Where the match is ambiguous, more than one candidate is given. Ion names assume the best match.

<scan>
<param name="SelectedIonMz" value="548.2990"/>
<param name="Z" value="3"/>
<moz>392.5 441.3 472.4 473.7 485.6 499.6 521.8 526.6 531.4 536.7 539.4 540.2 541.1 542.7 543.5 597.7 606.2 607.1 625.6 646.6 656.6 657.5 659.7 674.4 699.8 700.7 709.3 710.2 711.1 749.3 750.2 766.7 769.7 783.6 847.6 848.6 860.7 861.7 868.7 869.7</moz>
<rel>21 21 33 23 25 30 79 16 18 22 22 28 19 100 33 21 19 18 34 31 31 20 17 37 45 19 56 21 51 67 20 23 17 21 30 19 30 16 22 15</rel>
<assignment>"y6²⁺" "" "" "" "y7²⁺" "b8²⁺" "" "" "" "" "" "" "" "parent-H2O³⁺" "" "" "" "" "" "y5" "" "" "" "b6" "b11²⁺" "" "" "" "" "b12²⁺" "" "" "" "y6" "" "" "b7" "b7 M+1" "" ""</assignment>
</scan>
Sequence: RFEALGWHTIWVK
Confidence in the match: 80%
Precursor neutral mass: 1641.875 Da

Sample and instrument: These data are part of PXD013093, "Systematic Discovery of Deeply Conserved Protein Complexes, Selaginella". The sample material stems from Selaginella moellendorffii. The sample: run type: fraction series; material: green tissue; extract: native protein extract, size exclusion chromatography; fraction: SEC fraction 23. For digestion, trypsin was used. Acquisition was done on Orbitrap Fusion Lumos. Fragment masses are of low resolution, good to about 0.5 m/z.